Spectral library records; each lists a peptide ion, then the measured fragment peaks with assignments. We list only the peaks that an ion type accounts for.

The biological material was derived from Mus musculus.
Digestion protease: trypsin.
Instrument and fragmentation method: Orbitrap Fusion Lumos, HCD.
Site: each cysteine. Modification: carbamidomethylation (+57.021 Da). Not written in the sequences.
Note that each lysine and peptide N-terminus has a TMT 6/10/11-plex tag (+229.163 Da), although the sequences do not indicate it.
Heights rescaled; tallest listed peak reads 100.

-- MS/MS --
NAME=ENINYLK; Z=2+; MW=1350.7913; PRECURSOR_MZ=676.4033
136.076=5 immonium Y / 200.139=7 int NI-CO
228.134=8 int NI / 230.170=100 intact tag
331.218=23 a1 / 342.177=4 int NIN
359.213=37 b1 / 376.276=68 y1
445.261=14 a2 / 456.228=5 b2-NH3
473.256=68 b2 / 489.360=34 y2
558.345=44 a3 / 586.340=37 b3
652.423=38 y3 / 667.398=9 p-H2O^2
667.890=35 p-NH3^2 / 672.388=9 a4
683.355=4 b4-NH3 / 700.383=77 b4
749.439=10 y4-NH3 / 766.466=55 y4
835.451=29 a5 / 863.446=59 b5
879.549=20 y5 / 948.535=9 a6
976.530=35 b6 / 993.592=28 y6
How sure: near certain